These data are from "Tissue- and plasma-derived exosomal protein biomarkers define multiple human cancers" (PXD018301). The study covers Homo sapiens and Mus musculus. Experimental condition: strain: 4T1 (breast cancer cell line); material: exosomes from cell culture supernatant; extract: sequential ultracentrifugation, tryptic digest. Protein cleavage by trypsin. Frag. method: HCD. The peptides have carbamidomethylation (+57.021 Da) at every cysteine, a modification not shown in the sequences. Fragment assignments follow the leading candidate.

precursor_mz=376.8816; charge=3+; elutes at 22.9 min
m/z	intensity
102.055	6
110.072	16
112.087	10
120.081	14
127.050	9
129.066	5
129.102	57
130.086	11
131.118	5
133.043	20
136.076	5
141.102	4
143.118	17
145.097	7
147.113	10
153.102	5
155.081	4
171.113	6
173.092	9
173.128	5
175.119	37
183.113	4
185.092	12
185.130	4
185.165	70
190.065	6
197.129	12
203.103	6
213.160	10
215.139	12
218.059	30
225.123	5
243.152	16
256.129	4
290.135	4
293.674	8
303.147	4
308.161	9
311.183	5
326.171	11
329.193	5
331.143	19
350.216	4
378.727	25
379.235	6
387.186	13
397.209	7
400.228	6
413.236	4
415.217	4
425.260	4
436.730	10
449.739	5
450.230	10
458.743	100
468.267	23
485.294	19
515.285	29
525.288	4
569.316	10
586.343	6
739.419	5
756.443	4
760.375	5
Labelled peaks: 175.119 [y1], 485.294 [y4], 243.152 [y4++], 586.343 [y5], 293.674 [y5++], 350.216 [y6++], 756.443 [y7], 378.727 [y7++], 458.743 [y8++], 515.285 [y9++], 213.160 [b2], 468.267 [y4-NH3], 569.316 [y5-NH3], 739.419 [y7-NH3], 449.739 [y8-H2O++], 450.230 [y8-NH3++], 525.288 [b5-H2O], 185.165 [a2], 143.118 [int. GL-CO], 155.081 [int. PG], 171.113 [int. GL], 190.065 [int. CG-CO], 197.129 [int. LT-H2O], 215.139 [int. LT], 218.059 [int. CG], 256.129 [int. TPG], 311.183 [int. PGR], 331.143 [int. ICG], 112.087 [R-NH3 immonium], 133.043 [C(cam) immonium]
ID: VICGLTPGRR
Reliability: 0.99
Modified residues: only the fixed ones | Monoisotopic mass: 1127.6233 Da | Precursor error: -0.3 ppm | Matched intensity: 64% | Bonds covered: 7 of 9 | Neutral mass: 1127.623 Da | Order not shown by the fragments: P7-R9